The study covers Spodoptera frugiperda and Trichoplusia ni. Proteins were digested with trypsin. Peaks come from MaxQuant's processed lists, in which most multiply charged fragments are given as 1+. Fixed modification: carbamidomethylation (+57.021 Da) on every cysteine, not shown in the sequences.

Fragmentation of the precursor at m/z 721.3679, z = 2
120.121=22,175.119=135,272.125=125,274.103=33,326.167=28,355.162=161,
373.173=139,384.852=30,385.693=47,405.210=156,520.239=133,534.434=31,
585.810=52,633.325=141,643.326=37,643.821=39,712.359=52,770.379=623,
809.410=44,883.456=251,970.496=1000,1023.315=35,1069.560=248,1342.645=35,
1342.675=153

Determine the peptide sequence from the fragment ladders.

From precursor m/z 721.3679 and charge 2+, the neutral mass comes to 1440.721 Da.

y series from the C-terminal end, starting value H2O + H+ (19.018):
y1 175.119: +156.101 = R
y3 405.210: +230.091 = possibly E + T, or M + V
y4 520.239: +115.029 = D
y5 633.325: +113.086 = L/I
y6 770.379: +137.054 = H
y7 883.456: +113.077 = L/I
y8 970.496: +87.040 = S
y9 1069.560: +99.064 = V
y 1342.675: +273.115 = possibly C(+57.02) + L/I, or S + W
Gap between the last y ion and the whole peptide (MH+): 99.05 = V

From the N-terminus, the b series, with one proton (1.007) as its origin:
b 272.125: +271.118 = possibly D + R
b 373.173: +101.048 = T
b 809.410: +436.237 = an unassigned stretch

Between the cleavages of b 272.125 and y 1342.675, by the precursor mass: 172.06 = possibly D + G

From these steps alone: V<172.06>TVSLHLD<230.091>R. Leu and Ile weigh the same, so both are written L.

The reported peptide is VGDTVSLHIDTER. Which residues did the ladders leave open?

172.06: GD, 172.048 by calculation
230.091: TE, 230.090 by calculation
Total: 1440.721 Da calculated, 1440.721 Da from the precursor.

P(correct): 99%
Peak labels:
mz,ion
175.119,y1
405.210,y3
520.239,y4
633.325,y5
770.379,y6
385.693,y6(2+)
883.456,y7
970.496,y8
1069.560,y9
585.810,y10(2+)
643.326,y11(2+)
1342.675,y12
272.125,b3
373.173,b4
809.410,b8
355.162,b4-H2O
712.359,p-H2O(2+)
274.103,internal-GDT
643.821,y11(2+) iso1